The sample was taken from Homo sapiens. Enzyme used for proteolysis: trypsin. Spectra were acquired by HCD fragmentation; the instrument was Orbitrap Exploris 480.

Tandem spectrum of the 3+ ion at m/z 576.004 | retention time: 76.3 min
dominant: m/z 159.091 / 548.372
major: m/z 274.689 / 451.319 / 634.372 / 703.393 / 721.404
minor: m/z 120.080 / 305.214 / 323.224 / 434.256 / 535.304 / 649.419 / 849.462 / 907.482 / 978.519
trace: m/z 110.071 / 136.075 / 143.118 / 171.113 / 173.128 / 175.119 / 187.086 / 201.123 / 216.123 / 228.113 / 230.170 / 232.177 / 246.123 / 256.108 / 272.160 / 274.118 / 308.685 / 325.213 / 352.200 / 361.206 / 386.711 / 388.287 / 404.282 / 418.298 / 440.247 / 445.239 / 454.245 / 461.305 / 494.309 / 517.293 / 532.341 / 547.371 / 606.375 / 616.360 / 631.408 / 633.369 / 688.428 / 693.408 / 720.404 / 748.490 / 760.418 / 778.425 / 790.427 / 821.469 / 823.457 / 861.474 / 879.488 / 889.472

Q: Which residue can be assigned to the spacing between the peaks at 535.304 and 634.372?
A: The two peaks differ by 99.068; this matches valine (V), residue mass 99.068.

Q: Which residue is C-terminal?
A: K = lysine.

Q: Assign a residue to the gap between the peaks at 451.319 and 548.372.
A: The gap equals 97.053 and corresponds to proline (P), which has a residue mass of 97.053.

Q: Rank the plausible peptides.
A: {"[TMTpro]-Q[Deamidated]TVSWAVTPK[TMTpro]": "99%"}

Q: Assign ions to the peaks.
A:
ion	m/z
AV-CO internal	143.118
immonium W	159.091
AV internal	171.113
TV-CO internal	173.128
TV internal	201.123
SW-CO internal	246.123
SW-H2O internal	256.108
AVT internal	272.160
SW internal	274.118
y2++	274.689
cleaved tag	305.214
y3++	325.213
b1	434.256
y1	451.319
b2-H2O	517.293
b2	535.304
y2	548.372
a3	606.375
b3-H2O	616.360
y3-H2O	631.408
b3	634.372
y3	649.419
a4	693.408
b4-H2O	703.393
b4	721.404
y4	748.490
a5	879.488
b5-H2O	889.472
b5	907.482
b6	978.519

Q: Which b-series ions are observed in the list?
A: b1, b2, b3, b4, b5 and b6.

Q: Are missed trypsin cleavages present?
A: Missed cleavages: none.

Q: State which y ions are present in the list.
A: y1, y2, y3 and y4.

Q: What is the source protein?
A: Alpha-2-macroglobulin (A2M, P01023), residues 854 to 863 (shared; other genes: 1).